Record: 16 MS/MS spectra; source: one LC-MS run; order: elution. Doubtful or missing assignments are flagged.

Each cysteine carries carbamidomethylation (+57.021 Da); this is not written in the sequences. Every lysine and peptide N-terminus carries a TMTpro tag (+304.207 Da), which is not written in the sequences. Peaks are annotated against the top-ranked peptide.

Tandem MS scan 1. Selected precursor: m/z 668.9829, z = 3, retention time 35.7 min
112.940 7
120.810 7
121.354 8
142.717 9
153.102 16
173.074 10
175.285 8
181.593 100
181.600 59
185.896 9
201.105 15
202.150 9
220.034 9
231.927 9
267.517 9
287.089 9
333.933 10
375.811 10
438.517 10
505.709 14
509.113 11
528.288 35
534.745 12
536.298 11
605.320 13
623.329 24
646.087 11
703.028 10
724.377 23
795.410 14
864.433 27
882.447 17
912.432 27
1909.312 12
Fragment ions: 528.29 y4, 505.71 y8^2+, 536.30 b3, 623.33 b4, 724.38 b5, 795.41 b6, 882.45 b7, 912.43 y8-H3PO4, 605.32 b4-H2O, 864.43 b7-H2O
Candidates, best first: {"GSSSTASLPMSS(ph)PQQR": "75%", "GSSSTASLPMS(ph)SPQQR": "15%"}
Positional isomers that this scan does not fully resolve.

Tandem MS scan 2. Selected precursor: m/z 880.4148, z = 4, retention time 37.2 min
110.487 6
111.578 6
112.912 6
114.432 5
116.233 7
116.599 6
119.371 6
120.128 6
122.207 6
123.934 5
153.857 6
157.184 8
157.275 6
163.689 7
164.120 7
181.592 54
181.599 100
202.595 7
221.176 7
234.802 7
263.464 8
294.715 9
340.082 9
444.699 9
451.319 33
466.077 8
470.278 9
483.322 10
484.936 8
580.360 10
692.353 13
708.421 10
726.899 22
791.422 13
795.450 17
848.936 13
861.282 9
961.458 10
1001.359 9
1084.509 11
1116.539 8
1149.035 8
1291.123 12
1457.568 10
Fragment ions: 451.32 y1, 580.36 y2, 708.42 y3, 795.45 y4, 692.35 b4, 726.90 b8^2+, 791.42 b9^2+, 848.94 b10^2+, 1084.51 b15-H3PO4^2+, 1149.04 b16-H3PO4^2+
Candidates, best first: {"SGENEAQKEDS(ph)EDTGELSESQEK": "45%", "SGENEAQKEDSEDT(ph)GELSESQEK": "35%", "SGENEAQKEDSEDTGELS(ph)ESQEK": "10%"}
Positional isomers that this scan does not fully resolve.

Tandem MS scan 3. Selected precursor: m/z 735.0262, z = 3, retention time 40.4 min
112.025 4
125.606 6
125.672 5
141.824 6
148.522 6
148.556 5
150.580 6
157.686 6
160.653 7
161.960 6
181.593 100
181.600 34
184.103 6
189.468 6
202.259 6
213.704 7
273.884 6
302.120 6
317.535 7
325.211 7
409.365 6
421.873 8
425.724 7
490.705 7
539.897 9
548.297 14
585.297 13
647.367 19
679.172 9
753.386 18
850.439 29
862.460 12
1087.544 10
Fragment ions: 585.30 y5, 753.39 y7, 850.44 y8, 425.72 y8^2+, 548.30 b3, 647.37 b4, 862.46 b6, 1087.54 y11-H3PO4
Candidates, best first: {"GEGVSQVGPGT(ph)PPAPESPR": "85%"}

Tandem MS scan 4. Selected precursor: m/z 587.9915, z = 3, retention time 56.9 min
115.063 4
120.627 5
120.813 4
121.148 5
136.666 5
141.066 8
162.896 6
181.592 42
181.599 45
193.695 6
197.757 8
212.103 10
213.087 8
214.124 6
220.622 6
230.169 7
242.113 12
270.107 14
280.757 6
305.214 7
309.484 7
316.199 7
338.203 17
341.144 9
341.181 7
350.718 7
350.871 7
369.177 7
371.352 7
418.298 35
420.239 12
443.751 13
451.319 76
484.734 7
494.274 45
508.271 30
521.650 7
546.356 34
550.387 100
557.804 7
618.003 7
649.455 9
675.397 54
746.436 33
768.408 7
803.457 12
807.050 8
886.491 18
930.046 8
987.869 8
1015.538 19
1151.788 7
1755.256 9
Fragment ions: 451.32 y1, 550.39 y2, 649.46 y3, 418.30 b1, 546.36 b2, 675.40 b3, 746.44 b4, 803.46 b5, 886.49 b6-H3PO4, 1015.54 b7-H3PO4, 305.21 intact tag
Candidates, best first: {"IQEAGT(ph)EVVK": "99%"}

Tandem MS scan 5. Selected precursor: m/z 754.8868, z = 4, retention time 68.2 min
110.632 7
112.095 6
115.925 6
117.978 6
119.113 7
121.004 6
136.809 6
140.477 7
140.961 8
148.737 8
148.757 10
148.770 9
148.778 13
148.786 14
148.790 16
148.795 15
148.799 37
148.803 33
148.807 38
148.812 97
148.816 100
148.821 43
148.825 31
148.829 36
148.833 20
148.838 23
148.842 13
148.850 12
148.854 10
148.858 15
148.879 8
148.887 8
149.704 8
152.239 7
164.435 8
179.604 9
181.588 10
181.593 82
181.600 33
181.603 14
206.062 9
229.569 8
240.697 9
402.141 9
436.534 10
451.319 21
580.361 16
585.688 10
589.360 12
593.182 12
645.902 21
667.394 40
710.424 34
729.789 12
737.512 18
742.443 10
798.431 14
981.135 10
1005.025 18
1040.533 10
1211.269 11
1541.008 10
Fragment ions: 451.32 y1, 580.36 y2, 667.39 y3, 798.43 y4, 737.51 b1, 589.36 b6^2+, 645.90 b7^2+, 710.42 b8^2+
Candidates, best first: {"KPGTGQLESSES(ph)TDLMSEK": "25%", "KPGTGQLESS(ph)ESTDLMSEK": "25%", "KPGTGQLES(ph)SESTDLMSEK": "25%", "KPGTGQLESSEST(ph)DLMSEK": "15%"}
Positional isomers that this scan does not fully resolve.

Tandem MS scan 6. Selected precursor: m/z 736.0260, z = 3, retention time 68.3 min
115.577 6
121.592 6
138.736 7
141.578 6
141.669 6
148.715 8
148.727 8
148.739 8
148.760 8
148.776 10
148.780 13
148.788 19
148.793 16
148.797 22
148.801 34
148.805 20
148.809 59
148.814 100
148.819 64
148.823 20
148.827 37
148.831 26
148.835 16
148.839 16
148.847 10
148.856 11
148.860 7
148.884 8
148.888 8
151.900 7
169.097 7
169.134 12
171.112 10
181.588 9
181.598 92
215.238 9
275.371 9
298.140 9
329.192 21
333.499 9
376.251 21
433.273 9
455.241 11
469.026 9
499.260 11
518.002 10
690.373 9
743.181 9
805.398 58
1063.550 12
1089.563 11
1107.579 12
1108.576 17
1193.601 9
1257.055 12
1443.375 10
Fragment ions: 329.19 y3, 376.25 b1, 433.27 b2, 690.37 b4, 805.40 b5, 499.26 y5-H3PO4, 455.24 y9-H3PO4^2+, 1107.58 y11-H3PO4
Candidates, best first: {"AGEQDPVPTPAELTS(ph)PGR": "75%", "AGEQDPVPTPAELT(ph)SPGR": "10%"}
Positional isomers that this scan does not fully resolve.

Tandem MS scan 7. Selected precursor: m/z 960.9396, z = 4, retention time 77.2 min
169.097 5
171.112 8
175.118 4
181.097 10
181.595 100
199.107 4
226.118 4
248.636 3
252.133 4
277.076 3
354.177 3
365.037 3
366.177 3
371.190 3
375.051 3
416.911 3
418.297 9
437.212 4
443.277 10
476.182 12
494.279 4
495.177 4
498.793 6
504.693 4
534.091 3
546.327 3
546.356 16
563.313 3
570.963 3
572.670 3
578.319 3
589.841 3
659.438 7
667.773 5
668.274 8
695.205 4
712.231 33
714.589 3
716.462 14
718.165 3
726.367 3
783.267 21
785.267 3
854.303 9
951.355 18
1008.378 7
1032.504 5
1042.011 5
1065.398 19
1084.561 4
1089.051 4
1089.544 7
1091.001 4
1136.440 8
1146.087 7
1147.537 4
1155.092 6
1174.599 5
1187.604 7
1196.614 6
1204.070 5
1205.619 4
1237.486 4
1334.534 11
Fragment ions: 175.12 y1, 495.18 y3, 712.23 y5, 783.27 y6, 854.30 y7, 951.36 y8, 476.18 y8^2+, 1008.38 y9, 504.69 y9^2+, 1065.40 y10, 1136.44 y11, 1237.49 y12, 1334.53 y13, 667.77 y13^2+, 418.30 b1, 546.36 b2, 659.44 b3, 716.46 b4, 695.21 y5-NH3, 1042.01 b18-NH3^2+, 1155.09 b20-NH3^2+, 169.10 int. PA, 171.11 int. LG, 181.10 int. PT-H2O, 199.11 int. PT, 226.12 int. GPA, 437.21 int. HGEL
Candidates, best first: {"LQLGTSQEGQGQTGSHGELLT(ph)PTAGGPAAGCCCR": "40%", "LQLGTSQEGQGQTGS(ph)HGELLTPTAGGPAAGCCCR": "20%", "LQLGTS(ph)QEGQGQTGSHGELLTPTAGGPAAGCCCR": "15%", "LQLGT(ph)SQEGQGQTGSHGELLTPTAGGPAAGCCCR": "10%"}
Positional isomers that this scan does not fully resolve.

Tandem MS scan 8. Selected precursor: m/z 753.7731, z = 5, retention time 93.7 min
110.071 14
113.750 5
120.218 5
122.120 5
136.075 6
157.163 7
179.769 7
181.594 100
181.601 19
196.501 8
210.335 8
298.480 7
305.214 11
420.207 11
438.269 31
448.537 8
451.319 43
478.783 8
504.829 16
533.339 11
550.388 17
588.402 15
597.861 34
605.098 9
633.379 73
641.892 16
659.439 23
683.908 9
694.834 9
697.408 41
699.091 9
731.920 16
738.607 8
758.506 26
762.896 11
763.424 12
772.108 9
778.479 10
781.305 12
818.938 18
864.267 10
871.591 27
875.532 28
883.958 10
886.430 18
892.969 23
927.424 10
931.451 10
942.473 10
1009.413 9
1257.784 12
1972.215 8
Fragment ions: 451.32 y1, 550.39 y2, 778.48 y4, 875.53 y5, 438.27 y5^2+, 588.40 b3, 659.44 b4, 758.51 b5, 871.59 b6, 504.83 b7^2+, 533.34 b8^2+, 597.86 b9^2+, 633.38 b10^2+, 697.41 b11^2+, 762.90 y11-H3PO4^2+, 942.47 y14-H3PO4^2+, 818.94 b13-H2O^2+, 883.96 b14-NH3^2+, 110.07 imm(H), 305.21 intact tag
Candidates, best first: {"LGLAVIHGEAQCTELDMDDGRHS(ph)PPMVK": "98%"}

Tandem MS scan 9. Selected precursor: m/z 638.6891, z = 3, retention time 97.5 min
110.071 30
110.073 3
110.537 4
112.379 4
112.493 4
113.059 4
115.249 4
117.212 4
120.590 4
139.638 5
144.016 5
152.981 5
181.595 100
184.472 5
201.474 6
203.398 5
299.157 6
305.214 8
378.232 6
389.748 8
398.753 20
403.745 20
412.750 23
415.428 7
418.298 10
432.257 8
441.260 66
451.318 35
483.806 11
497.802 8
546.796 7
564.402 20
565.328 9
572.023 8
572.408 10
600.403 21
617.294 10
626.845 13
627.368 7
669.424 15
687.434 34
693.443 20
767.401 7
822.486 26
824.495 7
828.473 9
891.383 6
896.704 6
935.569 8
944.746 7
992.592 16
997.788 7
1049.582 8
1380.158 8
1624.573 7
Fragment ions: 451.32 y1, 564.40 y2, 693.44 y3, 822.49 y4, 935.57 y5, 992.59 y6, 565.33 y7^2+, 418.30 b1, 600.40 b3-H3PO4, 687.43 b4-H3PO4, 767.40 b4-H2O, 824.50 b5-H3PO4, 412.75 b5-H3PO4^2+, 441.26 b6-H3PO4^2+, 497.80 b7-H3PO4^2+, 626.85 b9-H3PO4^2+, 110.07 imm(H), 305.21 intact tag
Candidates, best first: {"LS(ph)ISHGLEELK": "98%"}

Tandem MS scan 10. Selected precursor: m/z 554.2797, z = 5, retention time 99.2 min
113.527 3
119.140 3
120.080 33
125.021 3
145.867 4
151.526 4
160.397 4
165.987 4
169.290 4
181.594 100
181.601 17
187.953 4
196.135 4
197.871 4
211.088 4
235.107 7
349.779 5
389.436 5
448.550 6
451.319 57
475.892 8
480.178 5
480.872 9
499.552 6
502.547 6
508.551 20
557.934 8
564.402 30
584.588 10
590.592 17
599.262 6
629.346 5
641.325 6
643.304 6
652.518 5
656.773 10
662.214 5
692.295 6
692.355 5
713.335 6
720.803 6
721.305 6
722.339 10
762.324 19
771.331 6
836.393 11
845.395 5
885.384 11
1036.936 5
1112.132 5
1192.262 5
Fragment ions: 451.32 y1, 564.40 y2, 599.26 b7^2+, 656.77 b8^2+, 692.30 b9^2+, 720.80 b10^2+, 480.87 b10^3+, 771.33 b11^2+, 885.38 b13^2+, 590.59 b13^3+, 643.30 b9-H3PO4^2+, 722.34 b11-H3PO4^2+, 762.32 b11-H2O^2+, 836.39 b13-H3PO4^2+, 1036.94 b16-H2O^2+, 235.11 int. FS, 120.08 imm(F), 721.31 b10^2+ M+1
Candidates, best first: {"RTSDS(ph)HEDAGTLDFSSLLK": "60%", "RTS(ph)DSHEDAGTLDFSSLLK": "20%", "RT(ph)SDSHEDAGTLDFSSLLK": "10%"}
Positional isomers that this scan does not fully resolve.

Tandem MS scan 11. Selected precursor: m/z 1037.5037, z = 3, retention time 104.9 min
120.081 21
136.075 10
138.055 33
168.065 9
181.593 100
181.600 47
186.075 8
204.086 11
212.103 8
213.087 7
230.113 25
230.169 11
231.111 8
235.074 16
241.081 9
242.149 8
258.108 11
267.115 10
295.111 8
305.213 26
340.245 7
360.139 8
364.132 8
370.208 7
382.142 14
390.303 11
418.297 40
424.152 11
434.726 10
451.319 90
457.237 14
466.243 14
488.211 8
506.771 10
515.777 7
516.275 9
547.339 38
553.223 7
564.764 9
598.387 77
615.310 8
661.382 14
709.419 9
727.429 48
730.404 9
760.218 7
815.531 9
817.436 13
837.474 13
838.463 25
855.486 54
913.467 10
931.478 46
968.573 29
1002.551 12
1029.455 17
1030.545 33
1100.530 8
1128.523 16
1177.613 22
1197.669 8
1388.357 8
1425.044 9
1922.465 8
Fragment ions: 451.32 y1, 598.39 y2, 727.43 y3, 855.49 y4, 968.57 y5, 1197.67 y7, 418.30 b1, 547.34 b2, 661.38 b4, 1029.46 b7, 1128.52 b8, 709.42 y3-H2O, 837.47 y4-H2O, 838.46 y4-NH3, 730.40 b5-H3PO4, 817.44 b6-H3PO4, 931.48 b7-H3PO4, 1030.55 b8-H3PO4, 1177.61 b9-H3PO4, 390.30 a1, 1100.53 a8, 212.10 int. QT-H2O, 230.11 int. QT, 235.07 int. SM(ox), 242.15 int. QI, 258.11 int. EQ, 267.12 int. M(ox)F-CO, 295.11 int. M(ox)F, 364.13 int. FSM(ox)-H2O, 370.21 int. QIQ, 382.14 int. FSM(ox), 424.15 int. M(ox)FE, 120.08 imm(F), 305.21 intact tag
Candidates, best first: {"IEGGS(ph)SNVFSM(ox)FEQTQIQEFK": "65%", "IEGGSS(ph)NVFSM(ox)FEQTQIQEFK": "30%"}
Positional isomers that this scan does not fully resolve.

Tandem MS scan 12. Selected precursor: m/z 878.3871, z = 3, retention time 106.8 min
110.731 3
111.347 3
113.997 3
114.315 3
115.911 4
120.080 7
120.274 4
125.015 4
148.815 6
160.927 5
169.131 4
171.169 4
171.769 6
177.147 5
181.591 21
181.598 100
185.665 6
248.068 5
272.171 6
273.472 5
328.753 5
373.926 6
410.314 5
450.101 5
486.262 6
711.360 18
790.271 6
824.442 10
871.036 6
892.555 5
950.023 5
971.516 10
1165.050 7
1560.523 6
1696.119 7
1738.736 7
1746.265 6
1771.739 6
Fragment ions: 272.17 y2, 711.36 b4, 824.44 b5, 971.52 b6, 120.08 imm(F)
Candidates, best first: {"GFSDIFEEEITSGGFCGGS(ph)PR": "45%", "GFSDIFEEEITS(ph)GGFCGGSPR": "10%"}
Positional isomers that this scan does not fully resolve.

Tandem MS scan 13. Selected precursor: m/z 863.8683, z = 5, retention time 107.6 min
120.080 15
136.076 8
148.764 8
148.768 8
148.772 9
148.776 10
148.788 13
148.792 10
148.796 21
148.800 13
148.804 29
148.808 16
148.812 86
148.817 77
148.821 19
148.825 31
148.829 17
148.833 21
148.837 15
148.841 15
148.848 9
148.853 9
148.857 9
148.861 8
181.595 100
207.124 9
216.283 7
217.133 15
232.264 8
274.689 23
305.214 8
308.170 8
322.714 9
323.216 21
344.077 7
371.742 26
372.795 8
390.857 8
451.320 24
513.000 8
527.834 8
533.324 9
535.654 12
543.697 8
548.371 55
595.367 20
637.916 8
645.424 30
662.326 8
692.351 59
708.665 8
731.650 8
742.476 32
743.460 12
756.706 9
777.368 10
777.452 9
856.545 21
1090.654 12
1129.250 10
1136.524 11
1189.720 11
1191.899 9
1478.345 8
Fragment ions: 451.32 y1, 548.37 y2, 274.69 y2^2+, 645.42 y3, 323.22 y3^2+, 742.48 y4, 371.74 y4^2+, 533.32 b2, 743.46 b4, 856.55 b5, 1090.65 b7, 1189.72 b8, 595.37 b8^2+, 1129.25 b26^3+, 777.45 b12-H3PO4^2+, 305.21 intact tag
Candidates, best first: {"EVPLLPHVPPTS(ph)PPKS(ph)PVSDTLSGALTSPPPK": "30%", "EVPLLPHVPPTS(ph)PPKSPVSDTLSGALTS(ph)PPPK": "20%", "EVPLLPHVPPTS(ph)PPKSPVS(ph)DTLSGALTSPPPK": "5%", "EVPLLPHVPPTS(ph)PPKSPVSDTLS(ph)GALTSPPPK": "5%"}
Positional isomers that this scan does not fully resolve.

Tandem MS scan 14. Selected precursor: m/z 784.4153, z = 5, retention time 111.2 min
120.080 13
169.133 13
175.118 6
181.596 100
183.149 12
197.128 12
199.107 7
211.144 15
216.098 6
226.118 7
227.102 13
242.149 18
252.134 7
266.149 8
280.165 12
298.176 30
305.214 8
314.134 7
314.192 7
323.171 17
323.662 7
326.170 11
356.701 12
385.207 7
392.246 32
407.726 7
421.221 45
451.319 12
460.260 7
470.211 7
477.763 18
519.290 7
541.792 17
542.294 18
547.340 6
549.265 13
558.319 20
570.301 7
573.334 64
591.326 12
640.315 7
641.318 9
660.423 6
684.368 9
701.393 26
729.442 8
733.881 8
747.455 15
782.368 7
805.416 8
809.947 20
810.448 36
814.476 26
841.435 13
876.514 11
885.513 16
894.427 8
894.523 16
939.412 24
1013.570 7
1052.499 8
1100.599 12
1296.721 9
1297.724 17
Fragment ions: 175.12 y1, 573.33 y5, 701.39 y6, 814.48 y7, 885.51 y8, 1013.57 y9, 1100.60 y10, 1296.72 y12, 809.95 y16^2+, 392.25 b1, 939.41 b6, 1052.50 b7, 684.37 y6-NH3, 542.29 y10-NH3^2+, 558.32 b3-H3PO4, 841.44 b6-H3PO4, 226.12 int. PGA, 252.13 int. PPG, 280.17 int. LSP-H2O, 298.18 int. LSP, 314.13 int. SPE, 323.17 int. PPGA, 385.21 int. SPLS, 519.29 int. PPGAPV, 549.27 int. PEPPGA, 305.21 intact tag, 810.45 y16^2+ M+1
Candidates, best first: {"SPS(ph)PGELQVLSPLSPLSPEPPGAPVSQALQPTSLR": "90%"}

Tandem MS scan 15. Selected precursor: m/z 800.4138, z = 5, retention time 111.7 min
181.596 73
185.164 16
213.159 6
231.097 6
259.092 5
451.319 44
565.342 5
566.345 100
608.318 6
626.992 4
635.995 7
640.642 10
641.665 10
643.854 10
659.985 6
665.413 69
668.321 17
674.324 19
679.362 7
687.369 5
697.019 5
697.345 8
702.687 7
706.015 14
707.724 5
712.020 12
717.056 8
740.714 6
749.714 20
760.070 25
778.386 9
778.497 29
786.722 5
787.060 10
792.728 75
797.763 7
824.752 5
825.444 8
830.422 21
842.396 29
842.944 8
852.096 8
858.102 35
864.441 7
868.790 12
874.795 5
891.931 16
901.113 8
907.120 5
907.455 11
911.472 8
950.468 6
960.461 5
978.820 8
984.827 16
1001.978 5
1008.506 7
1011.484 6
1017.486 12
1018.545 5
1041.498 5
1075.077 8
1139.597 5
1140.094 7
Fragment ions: 451.32 y1, 566.35 y2, 665.41 y3, 778.50 y4, 778.39 b5, 842.40 b13^2+, 891.93 b14^2+, 960.46 b15^2+, 640.64 b15^3+, 674.32 b16^3+, 712.02 b17^3+, 749.71 b18^3+, 792.73 b19^3+, 830.42 b20^3+, 907.12 b22^3+, 1017.49 b25^3+, 643.85 b10-H3PO4^2+, 687.37 b11-H3PO4^2+, 842.94 b14-H3PO4^2+, 911.47 b15-H3PO4^2+, 1001.98 b16-H2O^2+, 1018.55 b17-H3PO4^2+, 1075.08 b18-H3PO4^2+, 1139.60 b19-H3PO4^2+, 185.16 int. VL-CO, 213.16 int. VL, 231.10 int. TE, 259.09 int. EE, 907.46 b22^3+ M+1, 1140.09 b19-H3PO4^2+ M+1
Candidates, best first: {"GEATDLLRGS(ph)SPDVHTLLEITEESDAVLVDK": "45%", "GEATDLLRGSS(ph)PDVHTLLEITEESDAVLVDK": "35%", "GEAT(ph)DLLRGSSPDVHTLLEITEESDAVLVDK": "20%"}
Positional isomers that this scan does not fully resolve.

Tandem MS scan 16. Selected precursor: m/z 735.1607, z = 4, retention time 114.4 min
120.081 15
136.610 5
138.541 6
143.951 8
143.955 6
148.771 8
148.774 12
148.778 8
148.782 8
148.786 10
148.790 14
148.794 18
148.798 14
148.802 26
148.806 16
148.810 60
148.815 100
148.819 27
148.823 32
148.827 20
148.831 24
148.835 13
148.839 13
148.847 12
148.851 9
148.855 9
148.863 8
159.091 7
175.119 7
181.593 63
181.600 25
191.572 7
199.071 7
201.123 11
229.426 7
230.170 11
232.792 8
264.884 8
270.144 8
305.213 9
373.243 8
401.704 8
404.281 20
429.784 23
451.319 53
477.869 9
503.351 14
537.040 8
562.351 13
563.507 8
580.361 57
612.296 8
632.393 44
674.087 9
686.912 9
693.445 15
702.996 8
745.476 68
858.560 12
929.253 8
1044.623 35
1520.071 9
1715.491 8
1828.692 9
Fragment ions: 451.32 y1, 580.36 y2, 693.45 y3, 404.28 b1, 503.35 b2, 632.39 b3, 745.48 b4, 858.56 b5, 1044.62 b7, 562.35 y2-H2O, 305.21 intact tag
Candidates, best first: {"VVELLADIVQNSSLEDSQIEK": "90%"}

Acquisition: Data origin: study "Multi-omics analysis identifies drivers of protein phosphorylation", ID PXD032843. The sample analysed here came from Mus musculus. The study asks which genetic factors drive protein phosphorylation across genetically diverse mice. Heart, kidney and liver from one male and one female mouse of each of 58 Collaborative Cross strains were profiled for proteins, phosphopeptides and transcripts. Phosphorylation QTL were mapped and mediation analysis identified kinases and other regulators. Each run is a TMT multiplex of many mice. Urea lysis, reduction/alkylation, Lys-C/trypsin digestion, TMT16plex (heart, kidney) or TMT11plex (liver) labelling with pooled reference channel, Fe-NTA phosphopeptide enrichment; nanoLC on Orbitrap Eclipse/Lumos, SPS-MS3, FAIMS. The sample: strain: Collaborative Cross strains (mixed in multiplex); material: heart; treatment: fasted 6 hours; extract: Fe-NTA phosphopeptide enrichment; multiplexed samples: male and female mice of 58 Collaborative Cross strains plus pooled reference. Proteins were cut into peptides with trypsin. Which fragmentation method? HCD.